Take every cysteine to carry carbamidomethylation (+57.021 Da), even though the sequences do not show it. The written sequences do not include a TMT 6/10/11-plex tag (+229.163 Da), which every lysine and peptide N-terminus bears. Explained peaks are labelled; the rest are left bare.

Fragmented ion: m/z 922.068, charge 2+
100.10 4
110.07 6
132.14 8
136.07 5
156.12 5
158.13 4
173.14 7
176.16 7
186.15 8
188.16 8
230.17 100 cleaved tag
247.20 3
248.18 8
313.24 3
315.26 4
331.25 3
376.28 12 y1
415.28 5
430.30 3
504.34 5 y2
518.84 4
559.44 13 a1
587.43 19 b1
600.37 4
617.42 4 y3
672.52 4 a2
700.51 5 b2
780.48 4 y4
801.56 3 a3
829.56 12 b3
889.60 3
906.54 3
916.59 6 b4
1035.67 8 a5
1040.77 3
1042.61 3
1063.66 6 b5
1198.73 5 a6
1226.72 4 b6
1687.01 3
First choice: KLESFYIQK [99%]
PTMs: only the fixed ones; Molecular formula: C79[13C]12H146N15[15N]3O21; Matched intensity: 65%; Cleavages seen: 8 of 8; From protein: Beta-hexosaminidase subunit beta (HEXB, P07686); Protein's organism: Homo sapiens; Residues the ladder does not order: none

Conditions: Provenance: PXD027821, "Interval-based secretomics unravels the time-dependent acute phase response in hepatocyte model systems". The specimen is from Homo sapiens. Conditions of this sample: material: secretome (cell culture supernatant). Proteins were subjected to digestion with trypsin. Instrument for these spectra: Q Exactive.